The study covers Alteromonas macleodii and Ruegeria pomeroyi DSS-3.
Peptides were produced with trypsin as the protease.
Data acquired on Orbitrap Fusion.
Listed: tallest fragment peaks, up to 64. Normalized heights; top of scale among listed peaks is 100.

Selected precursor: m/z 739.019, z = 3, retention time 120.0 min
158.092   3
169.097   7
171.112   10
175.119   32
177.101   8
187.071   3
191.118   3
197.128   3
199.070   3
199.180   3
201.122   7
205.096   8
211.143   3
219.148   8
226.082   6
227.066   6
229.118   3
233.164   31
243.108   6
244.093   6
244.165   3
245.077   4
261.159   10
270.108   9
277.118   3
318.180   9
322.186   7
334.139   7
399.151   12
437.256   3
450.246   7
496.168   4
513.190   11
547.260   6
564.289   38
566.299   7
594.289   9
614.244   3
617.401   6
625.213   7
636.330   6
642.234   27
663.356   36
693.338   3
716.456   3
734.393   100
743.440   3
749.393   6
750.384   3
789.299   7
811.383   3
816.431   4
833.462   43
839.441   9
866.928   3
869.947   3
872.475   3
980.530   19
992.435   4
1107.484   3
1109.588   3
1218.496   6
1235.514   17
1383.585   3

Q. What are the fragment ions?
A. 175.119 = y_1 | 322.186 = y_2 | 450.246 = y_3 | 564.289 = y_4 | 663.356 = y_5 | 734.393 = y_6 | 833.462 = y_7 | 980.530 = y_8 | 811.383 = y_14++ | 261.159 = b_2 | 318.180 = b_3 | 594.289 = b_5 | 992.435 = b_9 | 1235.514 = b_11 | 158.092 = y_1-NH3 | 547.260 = y_4-NH3 | 816.431 = y_7-NH3 | 1218.496 = b_11-NH3 | 233.164 = a_2 | 566.299 = a_5 | 171.112 = internal IG | 177.101 = internal GF-CO | 205.096 = internal GF | 226.082 = internal EN-H2O | 227.066 = internal DE-H2O | 243.108 = internal NQ | 244.093 = internal EN | 245.077 = internal DE | 270.108 = internal PGD | 277.118 = internal FE | 334.139 = internal GFE | 399.151 = internal EPGD | 513.190 = internal PGDEN | 642.234 = internal PGDENE

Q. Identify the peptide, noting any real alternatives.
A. FIGFEPGDENEFVAVNQFR, probability 99%

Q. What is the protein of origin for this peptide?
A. type I site-specific deoxyribonuclease (hsdR, Q5LPW4, Ruegeria pomeroyi), residues 127 to 145.

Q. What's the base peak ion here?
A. Ion: y_6. m/z: 734.393. Corresponds to the last 6 residues (AVNQFR), charge 1+.

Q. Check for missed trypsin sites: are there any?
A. There are none.

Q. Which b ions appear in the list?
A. b2, b3, b5, b9 and b11.